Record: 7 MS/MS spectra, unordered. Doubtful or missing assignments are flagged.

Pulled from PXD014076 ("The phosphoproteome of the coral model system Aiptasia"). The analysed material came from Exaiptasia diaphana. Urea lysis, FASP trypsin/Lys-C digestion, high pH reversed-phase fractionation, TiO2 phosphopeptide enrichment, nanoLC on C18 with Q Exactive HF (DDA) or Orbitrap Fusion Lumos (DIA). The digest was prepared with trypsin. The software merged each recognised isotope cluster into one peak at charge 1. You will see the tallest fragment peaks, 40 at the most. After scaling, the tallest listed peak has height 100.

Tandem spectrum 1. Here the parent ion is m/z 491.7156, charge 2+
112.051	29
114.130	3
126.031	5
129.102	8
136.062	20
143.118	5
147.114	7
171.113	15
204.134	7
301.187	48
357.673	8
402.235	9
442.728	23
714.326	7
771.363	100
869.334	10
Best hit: LGS(+79.97)DQTPGK (high) / LGSDQT(+79.97)PGK (very low)
Theoretical neutral mass: 981.4168 Da; Precursor mass error: -0.2 ppm; Backbone bonds with an ion: 6 of 8; Organism: Exaiptasia diaphana; Precursor neutral mass: 981.417 Da
Ions assigned for the first candidate:
* 129.102 = y1-H2O
* 143.118 = a2
* 147.114 = y1
* 171.113 = b2
* 204.134 = y2
* 301.187 = y3
* 357.673 = y7-H3PO4 2+
* 402.235 = y4
* 442.728 = precursor-H3PO4 2+
* 771.363 = y8-H3PO4
* 869.334 = y8

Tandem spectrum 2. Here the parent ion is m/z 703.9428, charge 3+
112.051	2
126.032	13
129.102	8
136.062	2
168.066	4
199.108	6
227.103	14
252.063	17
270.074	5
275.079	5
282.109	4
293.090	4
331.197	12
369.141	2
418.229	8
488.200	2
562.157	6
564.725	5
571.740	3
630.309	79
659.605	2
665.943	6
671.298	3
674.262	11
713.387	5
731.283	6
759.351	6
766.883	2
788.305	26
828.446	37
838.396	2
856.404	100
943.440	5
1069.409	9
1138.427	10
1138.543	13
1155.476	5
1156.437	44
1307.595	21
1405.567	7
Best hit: KDEDGEGGPS(+79.97)DSPEPDSPSK (moderate) / KDEDGEGGPSDS(+79.97)PEPDSPSK (very low)
Organism: Exaiptasia diaphana; Precursor neutral mass: 2108.807 Da
Ions assigned for the first candidate:
* 129.102 = y1-H2O
* 227.103 = b2-NH3
* 331.197 = y3
* 418.229 = y4
* 488.200 = b4
* 630.309 = y6
* 674.262 = b6
* 731.283 = b7
* 759.351 = y7
* 788.305 = b8
* 838.396 = y8-H2O
* 856.404 = y8
* 943.440 = y9
* 1069.409 = b11-H3PO4
* 1156.437 = b12-H3PO4

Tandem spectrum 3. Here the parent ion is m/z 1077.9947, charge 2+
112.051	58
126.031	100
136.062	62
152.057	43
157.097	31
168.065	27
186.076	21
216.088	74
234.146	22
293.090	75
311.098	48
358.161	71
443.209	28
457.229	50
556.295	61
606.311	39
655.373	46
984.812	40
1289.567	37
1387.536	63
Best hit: IEDVVVINDDGNS(+79.97)VSGEVSK (high)
Theoretical neutral mass: 2153.9729 Da; Precursor mass error: +0.9 ppm; Backbone bonds with an ion: 7 of 19; Organism: Exaiptasia diaphana; Precursor neutral mass: 2153.975 Da
Ions assigned:
* 234.146 = y2
* 358.161 = b3
* 457.229 = b4
* 556.295 = b5
* 606.311 = y6
* 655.373 = b6
* 1289.567 = y13-H3PO4
* 1387.536 = y13

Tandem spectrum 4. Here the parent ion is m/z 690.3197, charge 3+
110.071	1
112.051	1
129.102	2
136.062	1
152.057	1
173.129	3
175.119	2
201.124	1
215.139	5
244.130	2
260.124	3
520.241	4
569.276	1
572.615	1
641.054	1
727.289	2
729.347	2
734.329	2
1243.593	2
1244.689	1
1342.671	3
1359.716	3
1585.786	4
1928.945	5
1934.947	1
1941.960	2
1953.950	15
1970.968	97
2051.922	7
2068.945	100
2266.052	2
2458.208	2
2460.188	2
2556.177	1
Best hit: (-17.03)-QNEEKDVYRPSS(+79.97)LRER (low) / (-17.03)-QNEEKDVYRPS(+79.97)SLRER (very low) / (-17.03)-QNEEKDVY(+79.97)RPSSLRER (very low)
Precursor neutral mass: 2067.937 Da
Ions assigned for the first candidate:
* 175.119 = y1
* 727.289 = b6
* 729.347 = y11 2+
* 1243.593 = y9
* 1244.689 = y10-H3PO4
* 1342.671 = y10
* 1359.716 = y11-H3PO4
* 1585.786 = y12
* 2068.945 = precursor

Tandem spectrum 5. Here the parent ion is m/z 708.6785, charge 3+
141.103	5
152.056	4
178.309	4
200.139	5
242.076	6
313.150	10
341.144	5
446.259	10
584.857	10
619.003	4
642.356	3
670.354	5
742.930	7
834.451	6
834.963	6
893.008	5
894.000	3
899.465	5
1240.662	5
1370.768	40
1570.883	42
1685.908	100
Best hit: GDS(+79.97)VDSLSDGRPVSILPTTK (low) / GDSVDS(+79.97)LSDGRPVSILPTTK (very low) / GDSVDSLS(+79.97)DGRPVSILPTTK (very low)
Organism: Exaiptasia diaphana; Precursor neutral mass: 2123.014 Da
Ions assigned for the first candidate:
* 242.076 = b3-H3PO4
* 341.144 = b4-H3PO4
* 446.259 = y4
* 584.857 = y11 2+
* 834.451 = y16-H2O 2+
* 1370.768 = y13
* 1570.883 = y15
* 1685.908 = y16

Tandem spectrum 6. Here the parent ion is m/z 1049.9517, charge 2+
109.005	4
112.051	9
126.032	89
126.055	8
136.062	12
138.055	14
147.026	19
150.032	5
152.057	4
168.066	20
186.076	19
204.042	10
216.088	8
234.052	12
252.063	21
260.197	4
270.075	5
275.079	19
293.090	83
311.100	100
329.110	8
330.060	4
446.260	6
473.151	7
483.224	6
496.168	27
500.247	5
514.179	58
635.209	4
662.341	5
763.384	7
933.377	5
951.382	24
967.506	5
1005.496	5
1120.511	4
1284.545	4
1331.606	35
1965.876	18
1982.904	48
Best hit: GVTGNATS(+79.97)PNDNQTSEGEIK (moderate) / GVTGNAT(+79.97)SPNDNQTSEGEIK (very low)
Precursor neutral mass: 2097.889 Da
Ions assigned for the first candidate:
* 260.197 = y2
* 446.260 = y4
* 483.224 = b6-NH3
* 500.247 = b6
* 662.341 = y6
* 763.384 = y7
* 1120.511 = y10
* 1331.606 = y12

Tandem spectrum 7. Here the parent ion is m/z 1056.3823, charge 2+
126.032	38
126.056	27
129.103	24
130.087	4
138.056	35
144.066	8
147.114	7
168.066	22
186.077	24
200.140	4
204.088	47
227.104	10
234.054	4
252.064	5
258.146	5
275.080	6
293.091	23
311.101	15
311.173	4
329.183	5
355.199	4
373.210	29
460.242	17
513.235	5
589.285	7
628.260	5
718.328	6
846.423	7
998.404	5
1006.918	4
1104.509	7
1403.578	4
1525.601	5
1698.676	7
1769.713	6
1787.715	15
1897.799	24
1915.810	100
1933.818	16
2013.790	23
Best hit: KAES(+79.97)DDS(+79.97)DEEKEESPEK (very high)
Theoretical neutral mass: 2110.7505 Da; Precursor mass error: -0.2 ppm; Backbone bonds with an ion: 9 of 16; Organism: Exaiptasia diaphana; Precursor neutral mass: 2110.750 Da
Ions assigned:
* 129.103 = y1-H2O
* 130.087 = y1-NH3
* 147.114 = y1
* 200.140 = b2
* 258.146 = y2-H2O
* 311.173 = b3-H2O
* 329.183 = b3
* 355.199 = y3-H2O
* 373.210 = y3
* 460.242 = y4
* 513.235 = b5-H3PO4
* 589.285 = y5
* 628.260 = b6-H3PO4
* 718.328 = y6
* 846.423 = y7
* 1104.509 = y9
* 1403.578 = y12-H3PO4